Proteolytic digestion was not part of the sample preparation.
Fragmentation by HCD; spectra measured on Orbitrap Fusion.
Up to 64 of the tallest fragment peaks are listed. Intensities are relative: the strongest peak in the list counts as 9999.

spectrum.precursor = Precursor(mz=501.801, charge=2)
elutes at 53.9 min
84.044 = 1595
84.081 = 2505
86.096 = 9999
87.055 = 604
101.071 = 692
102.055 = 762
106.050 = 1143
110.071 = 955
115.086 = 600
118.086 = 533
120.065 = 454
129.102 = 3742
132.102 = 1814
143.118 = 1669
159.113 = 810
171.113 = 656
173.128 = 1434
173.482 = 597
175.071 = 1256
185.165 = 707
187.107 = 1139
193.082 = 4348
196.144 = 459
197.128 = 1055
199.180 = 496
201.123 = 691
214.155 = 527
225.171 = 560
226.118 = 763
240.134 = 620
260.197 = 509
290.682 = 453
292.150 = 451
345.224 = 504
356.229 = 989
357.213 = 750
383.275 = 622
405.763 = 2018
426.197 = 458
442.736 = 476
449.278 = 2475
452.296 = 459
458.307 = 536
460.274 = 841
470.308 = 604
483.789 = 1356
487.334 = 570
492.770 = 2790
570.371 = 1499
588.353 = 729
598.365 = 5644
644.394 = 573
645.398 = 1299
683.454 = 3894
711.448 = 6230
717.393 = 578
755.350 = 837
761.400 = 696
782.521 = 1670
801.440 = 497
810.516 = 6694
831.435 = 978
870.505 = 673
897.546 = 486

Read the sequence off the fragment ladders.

The precursor has m/z 501.801 and charge 2+, which gives a neutral mass of 1001.587 Da.

The y ladder begins at 19.018 (water plus a proton) and is read from the C-terminus:
y1 106.050: +87.032 = S
y2 193.082: +87.032 = S
y3 292.150: +99.068 = V
Final y -> MH+: 710.44 = an unassigned stretch

The b-ion series, read from the N-terminus, with a start of 1.007 (one proton):
b(n) 383.275: +382.268 = an unassigned stretch
b(n) 470.308: +87.033 = S
b(n) 598.365: +128.057 = Q
b(n) 711.448: +113.083 = L/I
b(n) 810.516: +99.068 = V
b(n) 897.546: +87.030 = S
Between the last b ion and the whole peptide (MH+ - H2O): 87.04 = S

The steps fix [382.268 Da]SQLVSS, where a mass stands for residues that they leave open. Each L may be isoleucine.

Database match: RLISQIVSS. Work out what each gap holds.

RLI accounts for the 382.268 gap (calc. 382.269).
The whole peptide comes to 1001.587 Da, against 1001.587 measured.

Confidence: 0.99
Interpreted peaks: 86.096 (L/I immonium) | 810.516 (b7) | 711.448 (b6) | 598.365 (b5) | 193.082 (y2) | 683.454 (a6) | 449.278 (b8 2+) | 405.763 (b7 2+) | 782.521 (a7) | 84.044 (Q-NH3 immonium) | 570.371 (a5) | 173.128 (int IS-CO) | 175.071 (y2-H2O) | 106.050 (y1) | 187.107 (int VS) | 356.229 (b6 2+) | 159.113 (int VS-CO) | 101.071 (Q immonium) | 201.123 (int IS) | 383.275 (b3) | 470.308 (b4) | 897.546 (b8) | 452.296 (b4-H2O) | 290.682 (b5-H2O 2+) | 292.150 (y3)